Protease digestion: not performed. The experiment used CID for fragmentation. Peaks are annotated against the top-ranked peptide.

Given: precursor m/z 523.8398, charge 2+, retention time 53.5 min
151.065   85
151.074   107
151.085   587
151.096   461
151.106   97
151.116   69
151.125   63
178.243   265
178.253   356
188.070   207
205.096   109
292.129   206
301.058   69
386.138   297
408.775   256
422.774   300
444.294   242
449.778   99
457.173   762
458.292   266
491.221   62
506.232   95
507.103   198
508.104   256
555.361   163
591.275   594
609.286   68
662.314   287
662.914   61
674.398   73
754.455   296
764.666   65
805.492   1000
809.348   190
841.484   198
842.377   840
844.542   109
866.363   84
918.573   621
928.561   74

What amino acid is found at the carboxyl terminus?
L/I, leucine or isoleucine.

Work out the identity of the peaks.
mz,ion
805.492,y7
918.573,y8
422.774,b7(2+)
458.292,b8(2+)
844.542,b7
449.778,b8-17(2+)

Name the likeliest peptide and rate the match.
KIALRYVAL
Probability correct: 99%
Runners-up: none
Likely interfering peptide: FSEQVAM(+15.99)GY [z=2] - y3 386.138, y4 457.173, b5 591.275, b6 662.314, b7 809.348